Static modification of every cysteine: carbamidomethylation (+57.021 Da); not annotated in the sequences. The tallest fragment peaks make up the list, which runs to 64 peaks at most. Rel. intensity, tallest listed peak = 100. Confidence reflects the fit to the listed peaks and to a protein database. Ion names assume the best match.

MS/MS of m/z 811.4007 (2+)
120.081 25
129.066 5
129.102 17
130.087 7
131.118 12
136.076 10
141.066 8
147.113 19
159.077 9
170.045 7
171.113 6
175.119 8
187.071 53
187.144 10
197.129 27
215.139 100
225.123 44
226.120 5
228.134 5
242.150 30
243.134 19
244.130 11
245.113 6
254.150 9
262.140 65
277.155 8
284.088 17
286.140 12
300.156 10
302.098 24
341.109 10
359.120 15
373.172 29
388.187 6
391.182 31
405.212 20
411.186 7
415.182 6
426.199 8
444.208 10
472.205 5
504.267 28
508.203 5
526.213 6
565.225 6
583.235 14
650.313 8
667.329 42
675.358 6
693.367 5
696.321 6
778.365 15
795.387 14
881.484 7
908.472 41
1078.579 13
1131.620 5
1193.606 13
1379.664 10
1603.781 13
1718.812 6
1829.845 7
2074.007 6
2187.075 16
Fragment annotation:
147.113  y1 +K
262.140  y2 +N(+0.98)
391.182  y3 +E
504.267  y4 +L
667.329  y5 +Y
795.387  y6 +Q
908.472  y7 +L
1078.579  y9 +GI
1193.606  y10 +D
1379.664  y12 +GE
243.134  b2 +EL
300.156  b3 +G
129.102  y1-H2O
130.087  y1-NH3
244.130  y2-H2O
245.113  y2-NH3
373.172  y3-H2O
778.365  y6-NH3
225.123  b2-H2O
411.186  b4-H2O
526.213  b5-H2O
583.235  b6-H2O
696.321  b7-H2O
215.139  a2
159.077  int GE-CO
171.113  int LG
187.071  int GE
242.150  int LQ
277.155  int YL
284.088  int GED-H2O
286.140  int DGI
302.098  int GED
359.120  int GEDG
405.212  int LQY
415.182  int LGED
136.076  imm. Y
Best hit: ELGEDGILQYLEN(+0.98)K, probability 0.99
Modifications: deamidation on N13
Precursor error: -0.9 ppm
Bonds covered: 11 of 13
Neutral mass: 1620.787 Da
Stretches of unproven order: E1-L2, G6-I7

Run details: Species listed for the study: Spodoptera frugiperda and Trichoplusia ni. Conditions of this sample: strain: Sf21; material: cells; extract: tryptic peptides, high pH reversed-phase prefractionated; method: MaxQuant Andromeda peak list, HCD FTMS. The protease used was trypsin. The peak lists were processed by MaxQuant, which moves fragments of known charge to their 1+ m/z.